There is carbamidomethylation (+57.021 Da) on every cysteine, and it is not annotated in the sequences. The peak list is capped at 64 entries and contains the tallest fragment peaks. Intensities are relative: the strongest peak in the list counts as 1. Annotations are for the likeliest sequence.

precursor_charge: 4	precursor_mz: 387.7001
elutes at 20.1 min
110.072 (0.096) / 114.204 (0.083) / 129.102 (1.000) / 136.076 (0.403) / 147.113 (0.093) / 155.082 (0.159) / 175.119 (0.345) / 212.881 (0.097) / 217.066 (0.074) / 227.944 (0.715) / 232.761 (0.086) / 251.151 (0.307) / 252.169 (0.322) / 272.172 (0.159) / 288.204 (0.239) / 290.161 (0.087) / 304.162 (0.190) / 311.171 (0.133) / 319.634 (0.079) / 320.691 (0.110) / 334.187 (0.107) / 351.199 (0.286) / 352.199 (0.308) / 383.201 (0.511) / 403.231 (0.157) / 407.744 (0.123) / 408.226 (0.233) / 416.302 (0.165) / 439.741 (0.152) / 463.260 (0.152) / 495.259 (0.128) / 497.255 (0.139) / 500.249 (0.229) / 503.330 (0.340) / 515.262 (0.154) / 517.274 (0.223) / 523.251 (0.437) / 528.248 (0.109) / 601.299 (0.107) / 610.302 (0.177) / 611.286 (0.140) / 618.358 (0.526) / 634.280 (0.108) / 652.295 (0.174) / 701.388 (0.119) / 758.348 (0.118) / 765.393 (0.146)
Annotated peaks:
m/z 175.119: y1
m/z 288.204: y2
m/z 416.302: y3
m/z 503.330: y4
m/z 252.169: y4 2+
m/z 618.358: y5
m/z 765.393: y6
m/z 383.201: y6 2+
m/z 439.741: y7 2+
m/z 497.255: y8 2+
m/z 610.302: y10 2+
m/z 351.199: y6-CH4SO 2+
m/z 407.744: y7-CH4SO 2+
m/z 601.299: y10-H2O 2+
m/z 311.171: b3-H2O
m/z 408.226: b4-H2O
m/z 652.295: b6-H2O
Likeliest peptide: EAKPEDLM(ox)DSKLR
Reliability: 70%
Alternative assignments: EAKPDELM(ox)DSKLR, probability 25%
Observed mass: 1546.771 Da

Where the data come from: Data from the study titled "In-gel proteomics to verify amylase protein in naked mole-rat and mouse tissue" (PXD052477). Organisms in this study: Mus musculus and Heterocephalus glaber. Recorded for this sample: extract: in-gel tryptic digest. Peptides were generated by digestion with trypsin. Acquired on Orbitrap Exploris 480 with HCD.